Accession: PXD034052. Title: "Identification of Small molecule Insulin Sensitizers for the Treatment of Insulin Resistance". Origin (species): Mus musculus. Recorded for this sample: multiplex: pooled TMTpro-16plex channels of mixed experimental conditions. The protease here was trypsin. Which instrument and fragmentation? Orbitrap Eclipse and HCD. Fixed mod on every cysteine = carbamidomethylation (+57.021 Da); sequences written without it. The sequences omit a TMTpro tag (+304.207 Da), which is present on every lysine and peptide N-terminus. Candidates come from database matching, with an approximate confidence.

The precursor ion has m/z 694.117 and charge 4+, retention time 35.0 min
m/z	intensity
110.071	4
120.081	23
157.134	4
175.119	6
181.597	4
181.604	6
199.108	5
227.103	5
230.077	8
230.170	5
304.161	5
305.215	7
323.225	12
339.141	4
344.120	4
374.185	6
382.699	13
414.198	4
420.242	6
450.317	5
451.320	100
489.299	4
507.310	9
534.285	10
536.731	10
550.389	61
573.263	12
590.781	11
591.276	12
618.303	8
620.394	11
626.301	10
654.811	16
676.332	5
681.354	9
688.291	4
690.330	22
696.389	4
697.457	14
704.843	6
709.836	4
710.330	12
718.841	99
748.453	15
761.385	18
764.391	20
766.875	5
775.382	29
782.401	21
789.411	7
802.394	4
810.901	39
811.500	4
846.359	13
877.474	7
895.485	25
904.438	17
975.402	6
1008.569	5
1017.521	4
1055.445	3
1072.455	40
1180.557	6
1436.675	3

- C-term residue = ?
  Residue: lysine (K).

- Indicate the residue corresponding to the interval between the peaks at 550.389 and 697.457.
  The peaks are 147.068 apart, matching phenylalanine (F) with residue mass 147.068.

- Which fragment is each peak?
  451.320 is y1+ +K; 550.389 is y2+ +V; 697.457 is y3+ +F; 811.500 is y4+ +N; 1180.557 is b8+; 590.781 is b8++; 626.301 is b9++ +A; 654.811 is b10++ +G; 690.330 is b11++ +A; 1436.675 is b12+ +G; 718.841 is b12++; 775.382 is b13++ +I; 810.901 is b14++ +A; 709.836 is b12-H2O++; 710.330 is b12-NH3++; 766.875 is b13-NH3++; 802.394 is b14-NH3++; 230.077 is internal ND; 344.120 is internal NDN; 414.198 is internal ALND; 110.071 is immonium H; 120.081 is immonium F; 305.215 is intact tag

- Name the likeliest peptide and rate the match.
  NSHSSTFDAGAGIALNDNFVK - confident, 99%

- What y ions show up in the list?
  y1, y2, y3 and y4.

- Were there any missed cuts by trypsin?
  No missed cleavages.

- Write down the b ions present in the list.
  b8, b9, b10, b11, b12, b13 and b14.